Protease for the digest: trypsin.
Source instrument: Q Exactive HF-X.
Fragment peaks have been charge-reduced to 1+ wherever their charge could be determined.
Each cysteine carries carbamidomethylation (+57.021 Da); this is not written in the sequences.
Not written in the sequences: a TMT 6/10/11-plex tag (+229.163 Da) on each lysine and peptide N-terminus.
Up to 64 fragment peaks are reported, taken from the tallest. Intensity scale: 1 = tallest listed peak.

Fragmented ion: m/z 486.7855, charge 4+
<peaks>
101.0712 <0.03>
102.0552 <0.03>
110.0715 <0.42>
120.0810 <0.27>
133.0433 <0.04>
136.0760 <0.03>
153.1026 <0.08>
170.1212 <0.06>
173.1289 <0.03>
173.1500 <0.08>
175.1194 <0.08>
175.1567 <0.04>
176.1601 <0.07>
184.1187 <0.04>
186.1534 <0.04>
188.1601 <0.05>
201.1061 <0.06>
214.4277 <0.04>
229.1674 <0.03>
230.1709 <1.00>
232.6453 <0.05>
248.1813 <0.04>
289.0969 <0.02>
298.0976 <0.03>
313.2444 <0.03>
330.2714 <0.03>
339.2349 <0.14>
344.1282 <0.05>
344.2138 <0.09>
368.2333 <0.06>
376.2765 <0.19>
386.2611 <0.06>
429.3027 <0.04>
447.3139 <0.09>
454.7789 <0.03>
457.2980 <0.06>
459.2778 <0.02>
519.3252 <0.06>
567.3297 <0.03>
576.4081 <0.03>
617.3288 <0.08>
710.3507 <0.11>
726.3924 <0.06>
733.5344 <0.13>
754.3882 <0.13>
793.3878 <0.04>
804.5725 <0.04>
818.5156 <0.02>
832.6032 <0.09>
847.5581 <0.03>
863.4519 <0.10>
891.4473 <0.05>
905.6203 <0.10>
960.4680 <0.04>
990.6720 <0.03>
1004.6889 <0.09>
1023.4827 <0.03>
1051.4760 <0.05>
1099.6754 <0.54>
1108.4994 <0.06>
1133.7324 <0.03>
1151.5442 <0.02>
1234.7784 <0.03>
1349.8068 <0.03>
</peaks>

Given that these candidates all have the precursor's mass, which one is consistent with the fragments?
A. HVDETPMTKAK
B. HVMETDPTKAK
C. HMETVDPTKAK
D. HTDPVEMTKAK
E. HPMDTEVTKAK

Choice E (HPMDTEVTKAK). Matched b and y ions per candidate: 7 for A, 6 for B, 5 for C, 5 for D and 11 for E.

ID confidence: near certain, 99%
Peak labels:
y1 376.28
y2 447.31
y3 804.57
y4 905.62
y5 1004.69
y6 1133.73
y7 1234.78
y8 1349.81
b1++ 184.12
b2++ 232.65
b4 710.35
y2-H2O 429.30
b5-H2O 793.39
a1 339.23
a3 567.33
internal-PMD 344.13
imm. E 102.06
imm. H 110.07
cleaved tag 230.17